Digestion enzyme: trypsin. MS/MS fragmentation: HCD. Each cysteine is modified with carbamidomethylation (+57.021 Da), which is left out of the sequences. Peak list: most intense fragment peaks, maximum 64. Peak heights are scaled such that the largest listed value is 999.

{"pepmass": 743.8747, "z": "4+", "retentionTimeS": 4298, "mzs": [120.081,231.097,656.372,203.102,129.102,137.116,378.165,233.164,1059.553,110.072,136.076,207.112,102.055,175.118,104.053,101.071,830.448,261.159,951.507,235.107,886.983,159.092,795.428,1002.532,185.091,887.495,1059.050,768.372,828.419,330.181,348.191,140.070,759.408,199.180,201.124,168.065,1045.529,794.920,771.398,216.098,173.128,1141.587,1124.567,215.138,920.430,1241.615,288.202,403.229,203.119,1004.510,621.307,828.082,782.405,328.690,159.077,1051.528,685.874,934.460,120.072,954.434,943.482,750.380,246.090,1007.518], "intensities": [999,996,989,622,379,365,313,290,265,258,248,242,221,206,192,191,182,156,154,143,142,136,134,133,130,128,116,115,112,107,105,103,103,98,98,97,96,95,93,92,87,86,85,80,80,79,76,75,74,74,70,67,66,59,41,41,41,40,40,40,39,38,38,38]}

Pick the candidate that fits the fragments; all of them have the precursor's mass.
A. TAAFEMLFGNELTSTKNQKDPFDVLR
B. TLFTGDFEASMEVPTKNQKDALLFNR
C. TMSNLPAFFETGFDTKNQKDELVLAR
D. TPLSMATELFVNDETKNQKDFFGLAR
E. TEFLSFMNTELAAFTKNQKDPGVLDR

Choice E (TEFLSFMNTELAAFTKNQKDPGVLDR).

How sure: very high
Annotated peaks: Imm-Q 101.071 | Imm-E 102.055 | Imm-M 104.053 | Imm-F 120.081 | int(LS-CO) 173.128 | y1+ 175.118 | int(LS) 201.124 | a2+ 203.102 | int(SF-CO) 207.112 | int(NT) 216.098 | b2+ 231.097 | int(FL-CO) 233.164 | int(SF) 235.107 | int(MN) 246.090 | int(FL) 261.159 | y6++ 328.690 | int(FLS-H2O) 330.181 | int(FLS) 348.191 | b3+ 378.165 | y3+ 403.229 | y6+ 656.372 | y12++ 685.874 | y13++ 759.408 | y7+ 771.398 | y14++ 794.920 | y14++ isotope 795.428 | y22+++ 828.082 | y22+++ isotope 828.419 | y15++ 830.448 | y16++ 886.983 | y17++ 951.507 | y19++ 1059.050 | y19++ isotope 1059.553 | y20++ 1124.567 | y10+ 1141.587 | y22++ 1241.615